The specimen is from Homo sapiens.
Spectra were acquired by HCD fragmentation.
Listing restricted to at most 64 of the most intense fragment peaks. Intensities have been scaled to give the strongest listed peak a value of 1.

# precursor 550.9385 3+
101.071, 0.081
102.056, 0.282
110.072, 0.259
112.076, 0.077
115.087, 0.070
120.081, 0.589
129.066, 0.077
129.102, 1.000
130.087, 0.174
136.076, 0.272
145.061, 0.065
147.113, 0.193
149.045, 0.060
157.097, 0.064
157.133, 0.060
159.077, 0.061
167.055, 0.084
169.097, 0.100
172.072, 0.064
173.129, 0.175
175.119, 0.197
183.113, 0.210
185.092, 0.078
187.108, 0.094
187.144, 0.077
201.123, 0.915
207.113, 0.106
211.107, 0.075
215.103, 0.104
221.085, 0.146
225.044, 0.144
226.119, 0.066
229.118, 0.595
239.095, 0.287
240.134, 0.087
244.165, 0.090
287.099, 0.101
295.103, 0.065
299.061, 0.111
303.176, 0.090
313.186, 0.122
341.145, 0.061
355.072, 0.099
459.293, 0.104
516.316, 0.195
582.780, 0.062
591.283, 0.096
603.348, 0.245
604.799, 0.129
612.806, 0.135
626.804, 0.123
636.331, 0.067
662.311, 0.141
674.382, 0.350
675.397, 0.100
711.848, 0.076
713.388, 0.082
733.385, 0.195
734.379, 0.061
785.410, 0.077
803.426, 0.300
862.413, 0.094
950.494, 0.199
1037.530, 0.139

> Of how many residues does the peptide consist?
The peptide has 16 residues.

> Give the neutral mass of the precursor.
1649.794 Da, calculated as (m/z − 1.00728) × 3.

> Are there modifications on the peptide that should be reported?
Modifications to report: none.

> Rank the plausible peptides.
VEVDGNSFEASGPSKK
Probability: 99%

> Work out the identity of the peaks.
y1 147.113, y4 459.293, y5 516.316, y6 603.348, y7 674.382, y8 803.426, y9 950.494, y10 1037.530, y12(2+) 604.799, y13(2+) 662.311, y14(2+) 711.848, b2 229.118, y1-H2O 129.102, y1-NH3 130.087, y8-H2O 785.410, b2-H2O 211.107, a2 201.123, SG internal 145.061, PS-CO internal 157.097, AS internal 159.077, GN internal 172.072, PS internal 185.092, VD-CO internal 187.108, VD internal 215.103, DGN internal 287.099, PSK internal 313.186, immonium E 102.056, immonium F 120.081